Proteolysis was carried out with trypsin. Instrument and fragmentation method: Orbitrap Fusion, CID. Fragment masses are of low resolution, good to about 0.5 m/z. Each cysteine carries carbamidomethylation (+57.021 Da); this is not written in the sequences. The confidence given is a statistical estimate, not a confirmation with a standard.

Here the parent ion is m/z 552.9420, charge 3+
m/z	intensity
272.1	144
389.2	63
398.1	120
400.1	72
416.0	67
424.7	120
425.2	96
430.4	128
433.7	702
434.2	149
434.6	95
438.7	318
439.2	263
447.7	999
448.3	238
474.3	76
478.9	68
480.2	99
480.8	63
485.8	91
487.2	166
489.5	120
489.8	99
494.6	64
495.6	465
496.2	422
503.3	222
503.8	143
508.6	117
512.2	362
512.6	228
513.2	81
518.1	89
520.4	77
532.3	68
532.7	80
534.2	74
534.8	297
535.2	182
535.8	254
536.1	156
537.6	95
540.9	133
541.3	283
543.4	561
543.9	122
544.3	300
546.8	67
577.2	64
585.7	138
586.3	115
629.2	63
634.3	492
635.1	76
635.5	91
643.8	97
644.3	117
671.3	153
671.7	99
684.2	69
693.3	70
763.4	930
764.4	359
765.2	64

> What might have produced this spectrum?
DGPTGRNPVEFSQPR (99%)

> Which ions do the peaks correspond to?
m/z 272.1: y2
m/z 398.1: b8^2
m/z 438.7: b9-18^2
m/z 447.7: b9^2
m/z 480.2: y8^2
m/z 487.2: y4
m/z 495.6: y13^3
m/z 512.2: b10^2
m/z 537.6: y9^2
m/z 585.7: b11^2
m/z 634.3: y5
m/z 643.8: y11^2
m/z 693.3: b13^2
m/z 763.4: y6
m/z 764.4: y6 iso1

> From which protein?
Protein ESSENTIAL FOR POTEXVIRUS ACCUMULATION 1 (EXA1, Q9FMM3), residues 369 to 383 (other genes whose proteins hold it: 4).

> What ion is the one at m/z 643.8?
Ion y11^2 is the peak at m/z 643.8: the last 11 residues (GRNPVEFSQPR), charge 2+.

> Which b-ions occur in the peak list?
b8, b9, b10, b11 and b13.

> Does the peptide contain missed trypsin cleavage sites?
n = 1; after R6.